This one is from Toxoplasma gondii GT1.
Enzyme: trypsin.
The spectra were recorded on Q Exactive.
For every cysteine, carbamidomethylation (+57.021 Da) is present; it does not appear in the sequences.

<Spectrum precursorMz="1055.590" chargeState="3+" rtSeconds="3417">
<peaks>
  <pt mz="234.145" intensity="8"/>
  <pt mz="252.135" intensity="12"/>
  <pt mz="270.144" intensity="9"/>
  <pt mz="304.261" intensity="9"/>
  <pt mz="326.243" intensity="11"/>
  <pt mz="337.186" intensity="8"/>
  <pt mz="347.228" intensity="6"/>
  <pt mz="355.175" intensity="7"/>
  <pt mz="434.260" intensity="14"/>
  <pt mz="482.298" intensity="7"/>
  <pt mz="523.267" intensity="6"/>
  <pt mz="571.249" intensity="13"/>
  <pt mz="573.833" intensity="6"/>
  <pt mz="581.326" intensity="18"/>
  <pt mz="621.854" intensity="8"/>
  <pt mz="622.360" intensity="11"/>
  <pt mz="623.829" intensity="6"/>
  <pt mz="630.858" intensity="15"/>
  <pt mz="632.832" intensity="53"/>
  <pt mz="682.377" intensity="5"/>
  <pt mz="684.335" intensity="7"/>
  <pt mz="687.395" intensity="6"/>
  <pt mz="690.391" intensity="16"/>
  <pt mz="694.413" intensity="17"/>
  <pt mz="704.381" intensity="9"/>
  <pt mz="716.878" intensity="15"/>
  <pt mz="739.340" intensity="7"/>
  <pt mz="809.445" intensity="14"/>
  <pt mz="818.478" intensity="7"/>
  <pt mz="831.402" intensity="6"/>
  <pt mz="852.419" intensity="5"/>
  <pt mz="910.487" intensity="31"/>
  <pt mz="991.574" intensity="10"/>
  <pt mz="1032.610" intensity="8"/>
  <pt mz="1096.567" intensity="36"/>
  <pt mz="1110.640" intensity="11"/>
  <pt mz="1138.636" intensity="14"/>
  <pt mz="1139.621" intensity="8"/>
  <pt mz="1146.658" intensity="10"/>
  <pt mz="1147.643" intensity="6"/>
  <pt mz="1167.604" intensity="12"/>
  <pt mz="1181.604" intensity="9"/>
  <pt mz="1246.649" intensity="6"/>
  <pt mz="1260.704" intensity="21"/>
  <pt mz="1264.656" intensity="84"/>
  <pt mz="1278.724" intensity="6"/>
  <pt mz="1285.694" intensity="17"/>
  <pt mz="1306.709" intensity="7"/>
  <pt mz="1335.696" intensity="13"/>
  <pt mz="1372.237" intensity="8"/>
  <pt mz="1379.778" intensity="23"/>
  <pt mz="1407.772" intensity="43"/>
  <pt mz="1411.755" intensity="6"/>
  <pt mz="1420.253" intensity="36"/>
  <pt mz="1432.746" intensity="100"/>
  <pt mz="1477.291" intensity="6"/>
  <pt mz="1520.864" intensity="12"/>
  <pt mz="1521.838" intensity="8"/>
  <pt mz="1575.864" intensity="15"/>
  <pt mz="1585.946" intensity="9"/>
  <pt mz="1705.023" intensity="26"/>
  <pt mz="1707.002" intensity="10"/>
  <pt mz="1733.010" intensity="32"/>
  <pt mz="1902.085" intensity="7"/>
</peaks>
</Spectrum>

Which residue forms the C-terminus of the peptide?
Lysine (K).

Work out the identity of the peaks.
mz,ion
234.15,y2
252.14,internal-PTA-H2O
270.14,internal-PTA
326.24,b3
337.19,internal-PAPA
347.23,y3
355.18,internal-PAW
434.26,y4
523.27,internal-PAPAW
571.25,internal-PAWTD
581.33,y5
623.83,y11-H2O^2+
632.83,y11^2+
684.34,internal-PAWTDI
694.41,y6
716.88,y13^2+
809.45,y7
910.49,y8
1096.57,y9
1167.60,y10
1246.65,y11-H2O
1264.66,y11
1285.69,y24^2+
1335.70,y12
1411.76,y27-NH3^2+
1420.25,y27^2+
1432.75,y13
1585.95,b16
1705.02,a17
1733.01,b17

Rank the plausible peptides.
VILPTAPVRPVTLNGGFPAPAWTDIFSLSK, 0.99

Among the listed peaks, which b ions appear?
b3, b16 and b17.

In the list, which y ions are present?
y2, y3, y4, y5, y6, y7, y8, y9, y10, y11, y12, y13, y24 and y27.

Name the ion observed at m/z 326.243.
The ion observed at m/z 326.243 is b3. It represents the first 3 residues (VIL), charge 1+.